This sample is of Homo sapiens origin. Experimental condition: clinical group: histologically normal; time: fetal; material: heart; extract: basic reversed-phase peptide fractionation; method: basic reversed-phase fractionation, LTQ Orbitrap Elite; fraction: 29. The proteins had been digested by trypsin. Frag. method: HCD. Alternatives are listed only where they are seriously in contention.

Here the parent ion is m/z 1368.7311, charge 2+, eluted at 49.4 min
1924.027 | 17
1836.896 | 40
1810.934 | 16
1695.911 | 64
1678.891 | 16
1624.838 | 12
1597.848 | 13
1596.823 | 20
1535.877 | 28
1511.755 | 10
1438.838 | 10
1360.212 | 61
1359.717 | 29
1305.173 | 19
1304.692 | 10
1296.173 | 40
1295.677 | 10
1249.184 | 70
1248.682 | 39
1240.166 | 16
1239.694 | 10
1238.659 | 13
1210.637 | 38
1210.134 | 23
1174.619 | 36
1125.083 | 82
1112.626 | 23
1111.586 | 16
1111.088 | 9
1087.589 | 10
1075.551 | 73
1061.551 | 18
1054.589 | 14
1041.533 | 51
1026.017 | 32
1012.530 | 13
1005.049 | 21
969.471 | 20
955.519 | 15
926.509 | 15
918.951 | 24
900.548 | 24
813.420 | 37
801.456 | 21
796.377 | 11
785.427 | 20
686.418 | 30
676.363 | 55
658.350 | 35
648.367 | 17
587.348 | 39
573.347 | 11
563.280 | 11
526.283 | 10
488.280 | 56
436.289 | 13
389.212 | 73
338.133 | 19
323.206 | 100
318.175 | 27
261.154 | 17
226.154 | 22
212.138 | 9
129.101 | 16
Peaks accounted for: 261.154: y2 | 318.175: y3 | 389.212: y4 | 488.280: y5 | 587.348: y6 | 686.418: y7 | 900.548: y9 | 1112.626: y11 | 1438.838: y14 | 1535.877: y15 | 1695.911: y16 | 1810.934: y17 | 1924.027: y18 | 1087.589: y20^2 | 1248.682: y23^2 | 338.133: b3 | 563.280: b5 | 676.363: b6 | 813.420: b7 | 926.509: b8 | 1041.533: b9 | 1836.896: b16 | 918.951: b16^2 | 969.471: b17^2 | 1026.017: b18^2 | 1075.551: b19^2 | 1125.083: b20^2 | 1174.619: b21^2 | 1210.134: b22^2 | 1238.659: b23^2 | 1295.677: b24^2 | 129.101: y1-H2O | 1678.891: y16-NH3 | 1240.166: y23-NH3^2 | 1304.692: y24-NH3^2 | 658.350: b6-H2O | 648.367: a6 | 785.427: a7 | 1359.717: prec-H2O^2 | 1360.212: prec-NH3^2 | 226.154: int. PK | 323.206: int. PPK | 436.289: int. PPKI | 526.283: int. PDTIV | 573.347: int. PPKIH | 1210.637: b22^2 iso1 | 1249.184: y23^2 iso1
Hits:
  [-17.0265]-QEPPKIHLDC[+57.0215]PGRIPDTIVVVAGNK: 0.99
Chemical formula: C121H198N34O36S | Matched intensity: 85%